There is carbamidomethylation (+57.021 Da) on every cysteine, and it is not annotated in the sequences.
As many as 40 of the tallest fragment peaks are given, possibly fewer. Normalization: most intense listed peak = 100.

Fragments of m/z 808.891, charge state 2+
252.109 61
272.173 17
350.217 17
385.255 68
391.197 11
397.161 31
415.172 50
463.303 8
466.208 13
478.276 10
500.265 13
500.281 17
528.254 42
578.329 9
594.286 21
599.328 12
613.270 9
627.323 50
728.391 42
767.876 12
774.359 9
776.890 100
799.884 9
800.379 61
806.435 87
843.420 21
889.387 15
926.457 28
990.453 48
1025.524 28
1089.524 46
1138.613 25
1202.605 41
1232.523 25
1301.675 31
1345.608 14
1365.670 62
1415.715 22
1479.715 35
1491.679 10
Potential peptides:
* HNYLVM(+15.99)DVEDIPR [0.99]
Formula: C70H109N19O23S; Monoisotopic mass: 1615.7664 Da; Backbone bonds with an ion: 10 of 12; Precursor neutral mass: 1615.767 Da
Fragment ions: 272.173 y2; 385.255 y3; 500.281 y4; 728.391 y6; 843.420 y7; 990.453 y8; 1089.524 y9; 1202.605 y10; 1365.670 y11; 1479.715 y12; 252.109 b2; 415.172 b3; 528.254 b4; 627.323 b5; 774.359 b6; 889.387 b7; 1232.523 b10; 1345.608 b11; 926.457 y8-CH4SO; 1025.524 y9-CH4SO; 1138.613 y10-CH4SO; 1301.675 y11-CH4SO; 1415.715 y12-CH4SO; 397.161 b3-H2O; 599.328 a5; 776.890 precursor-CH4SO^2; 799.884 precursor-H2O^2; 800.379 precursor-NH3^2; 391.197 internal NYL

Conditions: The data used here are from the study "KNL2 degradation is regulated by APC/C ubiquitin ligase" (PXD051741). Species: Arabidopsis thaliana. The sample: extract: IgG bead affinity purification, in-gel tryptic digest. Digestion of the proteins employed trypsin. Which instrument? maXis.